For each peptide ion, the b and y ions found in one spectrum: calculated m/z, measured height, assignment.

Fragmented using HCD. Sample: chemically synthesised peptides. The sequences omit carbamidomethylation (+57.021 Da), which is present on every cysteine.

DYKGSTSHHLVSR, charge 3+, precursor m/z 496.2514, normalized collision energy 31
1) 540.781[100] y10^2
2) 604.828[43] y11^2
3) 306.185[36] y5^2
4) 474.303[35] y4
5) 611.362[24] y5
6) 361.219[17] y3
7) 175.119[11] y1
8) 512.270[9] y9^2
9) 374.714[8] y6^2
10) 468.754[6] y8^2
11) 876.385[6] b8
12) 262.151[4] y2
13) 418.230[4] y7^2
14) 507.225[4] b9^2
15) 748.421[3] y6
16) 279.098[2] b2
17) 438.696[2] b8^2
18) 464.214[2] b4
19) 563.767[2] b10^2
20) 835.453[2] y7
21) 739.326[1] b7

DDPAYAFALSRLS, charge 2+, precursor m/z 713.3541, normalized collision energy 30
1) 864.494[100] y8
2) 793.457[90] y7
3) 1027.557[66] y9
4) 646.388[57] y6
5) 399.151[51] b4
6) 575.351[36] y5
7) 328.114[33] b3
8) 633.251[28] b6
9) 462.267[25] y4
10) 562.214[25] b5
11) 1098.594[24] y10
12) 598.327[23] y11^2
13) 375.235[10] y3
14) 1195.647[9] y11
15) 851.357[7] b8
16) 1207.574[6] b11
17) 231.061[5] b2
18) 219.134[4] y2
19) 780.320[4] b7

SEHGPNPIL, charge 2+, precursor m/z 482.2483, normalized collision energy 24
1) 360.159[100] b7^2
2) 416.701[34] b8^2
3) 622.258[33] b6
4) 832.395[10] b8
5) 132.102[6] y1
6) 342.239[6] y3
7) 719.311[4] b7
8) 245.186[1] y2
9) 311.633[1] b6^2

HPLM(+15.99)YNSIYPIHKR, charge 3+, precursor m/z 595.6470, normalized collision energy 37
1) 650.410[100] y5
2) 813.473[37] y6
3) 325.708[25] y5^2
4) 235.119[20] b2
5) 440.273[20] y3
6) 175.119[18] y1
7) 553.357[18] y4
8) 859.377[15] b7
9) 495.238[12] b4
10) 303.214[10] y2
11) 348.203[9] b3
12) 430.192[8] b7^2
13) 658.302[6] b5
14) 407.240[5] y6^2

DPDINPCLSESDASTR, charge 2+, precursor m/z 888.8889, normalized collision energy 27
1) 1222.537[100] y11
2) 328.114[56] b3
3) 1336.580[52] y12
4) 555.241[32] b5
5) 611.772[23] y11^2
6) 852.369[22] y8
7) 441.198[16] b4
8) 965.453[9] y9
9) 213.087[8] b2
10) 668.794[7] y12^2
11) 765.337[6] y7
12) 1125.484[6] y10
13) 434.236[5] y4
14) 636.295[5] y6
15) 1449.664[5] y13
16) 925.408[4] b8
17) 549.263[3] y5
18) 363.199[2] y3
19) 831.375[2] y15^2

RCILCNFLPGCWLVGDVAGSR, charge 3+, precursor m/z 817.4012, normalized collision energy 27
1) 1077.533[100] b8
2) 1373.663[86] y13
3) 687.335[79] y13^2
4) 661.326[74] y7
5) 760.395[62] y8
6) 964.449[49] b7
7) 817.381[37] b6
8) 482.728[34] b7^2
9) 873.479[29] y9
10) 1059.558[18] y10
11) 489.278[16] y5
12) 543.307[12] b4
13) 604.305[10] y6
14) 743.877[10] y14^2
15) 390.210[9] y4
16) 319.172[8] y3
17) 789.362[8] b12^2
18) 1276.610[8] y12
19) 1391.638[8] b11
20) 409.194[7] b6^2
21) 703.338[7] b5
22) 539.270[5] b8^2
23) 352.173[4] b5^2
24) 430.223[4] b3
25) 696.323[4] b11^2
26) 845.904[4] b13^2
27) 1219.589[4] y11
28) 1231.607[4] b10
29) 175.119[3] y1
30) 610.298[3] y11^2
31) 1486.747[3] y14
32) 262.151[2] y2
33) 530.283[2] y10^2
34) 895.439[2] b14^2
35) 1577.717[2] b12

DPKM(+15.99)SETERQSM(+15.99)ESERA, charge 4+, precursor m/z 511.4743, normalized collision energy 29
1) 670.299[100] y11^2
2) 462.231[84] y4
3) 591.273[45] y5
4) 619.775[33] y10^2
5) 375.199[20] y3
6) 352.650[19] b6^2
7) 653.291[19] b11^2
8) 555.254[13] y9^2
9) 575.249[11] b5
10) 610.937[11] y15^3
11) 726.808[8] b12^2
12) 609.775[7] b10^2
13) 246.156[6] y2
14) 341.182[6] b3
15) 403.173[6] b7^2
16) 447.202[6] y11^3
17) 488.217[6] b4
18) 643.288[6] y16^3
19) 704.292[6] b6
20) 369.658[5] y6^2
21) 435.863[5] b11^3
22) 231.619[4] y4^2
23) 734.820[4] y12^2
24) 213.087[3] b2
25) 288.128[3] b5^2
26) 778.336[3] y13^2
27) 244.612[2] b4^2
28) 413.174[2] y7^2
29) 527.889[1] b13^3
30) 545.745[1] b9^2
31) 738.309[1] y6
32) 791.330[1] b13^2

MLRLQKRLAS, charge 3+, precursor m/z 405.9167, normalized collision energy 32
1) 542.851[100] y9^2
2) 486.309[21] y8^2
3) 106.050[14] y1
4) 463.789[8] b7^2
5) 574.367[8] y5
6) 446.272[6] y4
7) 815.510[6] y7
8) 201.120[4] b3^2
9) 401.233[4] b3
10) 520.331[4] b8^2
11) 555.850[4] b9^2
12) 702.426[4] y6
13) 177.087[2] y2
14) 245.132[1] b2
15) 408.259[1] y7^2

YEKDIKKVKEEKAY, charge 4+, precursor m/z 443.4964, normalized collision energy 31
1) 412.583[100] y10^3
2) 536.235[83] b4
3) 497.782[65] y8^2
4) 561.830[55] y9^2
5) 530.635[46] b13^3
6) 211.108[28] b3^2
7) 381.213[26] y3
8) 493.624[20] y12^3
9) 767.393[20] y6
10) 675.885[19] y11^2
11) 536.638[15] y13^3
12) 293.113[13] b2
13) 618.372[12] y10^2
14) 374.889[8] y9^3
15) 421.208[8] b3
16) 502.792[6] b8^2
17) 994.557[6] y8
18) 464.257[5] b11^3
19) 506.956[5] b12^3
20) 649.319[4] b5
21) 332.190[3] y8^3
22) 389.211[3] b6^2

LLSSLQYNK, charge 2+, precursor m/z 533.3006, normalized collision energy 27
1) 839.426[100] y7
2) 227.175[38] b2
3) 752.394[10] y6
4) 952.510[9] y8
5) 424.219[7] y3
6) 552.278[6] y4
7) 314.207[5] b3
8) 665.362[5] y5
9) 261.156[4] y2
10) 476.759[3] y8^2
11) 147.113[2] y1
12) 420.217[2] y7^2
13) 401.239[1] b4

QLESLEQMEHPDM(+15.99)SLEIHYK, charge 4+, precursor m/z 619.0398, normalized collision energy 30
1) 757.851[100] y12^2
2) 689.362[98] y5
3) 823.371[71] y13^2
4) 447.235[67] y3
5) 147.113[61] y1
6) 310.176[59] y2
7) 560.319[55] y4
8) 624.800[43] y10^2
9) 951.922[43] y15^2
10) 693.330[37] y11^2
11) 1248.593[37] y10
12) 242.150[35] b2
13) 887.400[29] y14^2
14) 889.478[29] y7
15) 458.225[12] b4
16) 371.193[10] b3
17) 957.416[10] b16^2